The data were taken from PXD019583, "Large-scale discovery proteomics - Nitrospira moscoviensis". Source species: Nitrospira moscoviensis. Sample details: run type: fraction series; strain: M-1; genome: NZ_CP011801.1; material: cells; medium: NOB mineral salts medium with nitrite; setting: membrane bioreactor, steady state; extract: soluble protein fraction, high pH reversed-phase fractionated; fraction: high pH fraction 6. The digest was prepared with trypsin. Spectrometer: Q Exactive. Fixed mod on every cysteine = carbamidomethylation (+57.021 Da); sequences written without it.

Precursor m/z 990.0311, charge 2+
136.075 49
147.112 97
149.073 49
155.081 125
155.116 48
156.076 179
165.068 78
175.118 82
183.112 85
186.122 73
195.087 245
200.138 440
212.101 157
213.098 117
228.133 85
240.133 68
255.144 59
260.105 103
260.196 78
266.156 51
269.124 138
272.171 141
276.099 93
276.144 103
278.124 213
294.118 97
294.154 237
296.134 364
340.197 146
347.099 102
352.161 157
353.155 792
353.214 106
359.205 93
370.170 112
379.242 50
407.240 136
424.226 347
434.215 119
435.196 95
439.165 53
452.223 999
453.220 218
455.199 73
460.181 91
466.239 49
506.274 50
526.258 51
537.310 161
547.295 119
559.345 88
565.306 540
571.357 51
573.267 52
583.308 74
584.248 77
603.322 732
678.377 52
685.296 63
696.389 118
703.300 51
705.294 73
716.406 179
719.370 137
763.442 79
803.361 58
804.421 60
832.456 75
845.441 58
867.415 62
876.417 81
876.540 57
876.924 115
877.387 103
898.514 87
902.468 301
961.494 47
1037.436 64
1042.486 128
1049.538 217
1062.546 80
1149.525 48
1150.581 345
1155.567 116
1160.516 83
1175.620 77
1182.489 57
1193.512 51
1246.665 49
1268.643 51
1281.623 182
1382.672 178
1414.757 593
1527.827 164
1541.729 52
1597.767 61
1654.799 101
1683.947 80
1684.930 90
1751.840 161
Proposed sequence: SAHGVLPAALTELCGEIIK
Confidence: almost certain
Alternative assignments: n/a
Elemental formula: C87H147N23O27S | Precursor error: -4.1 ppm | Bond coverage: 13 of 18 | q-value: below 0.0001 | Protein: HTH luxR-type domain-containing protein (NITMOv2_3419, A0A0K2GFT1) | Residues: 58-76 | Protein's organism: Nitrospira moscoviensis | Residues the ladder does not order: S1-H3, P7-A8, G15-I17
Peak identities: {"y1": 147.112, "PAA internal": 240.133, "y2": 260.196, "b3-H2O": 278.124, "HGV internal": 294.154, "b3": 296.134, "CGE internal": 347.099, "b4": 353.155, "LPAA internal": 353.214, "HGVL internal": 407.240, "a5": 424.226, "b5-H2O": 434.215, "b5": 452.223, "ELCG internal": 460.181, "a6": 537.310, "b6-H2O": 547.295, "y5": 559.345, "b6": 565.306, "PAALTE internal": 583.308, "y6": 719.370, "y7": 832.456, "y8": 961.494, "y9": 1062.546, "y10": 1175.620, "y11": 1246.665, "y13": 1414.757, "y14": 1527.827}
Likely also present: NLPGGGTTMTFGEIPFSPR (2+), giving y1 175.118, b2 228.133, y2 272.171, y3 359.205, y5 603.322, y6 716.406, y8 902.468, y9 1049.538, y10 1150.581, y11 1281.623, y12 1382.672, y15 1597.767, y17 1751.840